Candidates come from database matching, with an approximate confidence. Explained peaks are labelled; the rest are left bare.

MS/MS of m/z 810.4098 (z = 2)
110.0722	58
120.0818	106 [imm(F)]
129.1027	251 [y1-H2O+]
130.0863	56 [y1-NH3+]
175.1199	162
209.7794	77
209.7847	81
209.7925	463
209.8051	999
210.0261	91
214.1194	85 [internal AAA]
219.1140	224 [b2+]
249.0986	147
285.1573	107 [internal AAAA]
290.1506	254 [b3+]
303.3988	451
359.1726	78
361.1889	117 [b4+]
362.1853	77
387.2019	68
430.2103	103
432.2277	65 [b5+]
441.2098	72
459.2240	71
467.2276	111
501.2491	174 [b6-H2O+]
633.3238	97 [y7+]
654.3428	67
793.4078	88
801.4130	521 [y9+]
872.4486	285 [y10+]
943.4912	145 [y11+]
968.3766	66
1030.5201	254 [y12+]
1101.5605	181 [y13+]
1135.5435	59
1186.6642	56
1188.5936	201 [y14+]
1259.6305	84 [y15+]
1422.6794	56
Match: FAAAASASAAPAAGGATEK
Assignment confidence: 0.99
Formula: C69H110N20O25; Error: +6.1 ppm; Matched intensity: 48%; Bonds covered: 10 of 18; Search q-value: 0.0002; From protein: Large ribosomal subunit protein uL10 (RpLP0, P19889); Protein positions: 275-293; Precursor neutral mass: 1618.805 Da

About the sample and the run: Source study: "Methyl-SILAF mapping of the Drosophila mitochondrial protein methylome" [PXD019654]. The sample is from Drosophila melanogaster. The sample was digested using trypsin. Frag. method: HCD.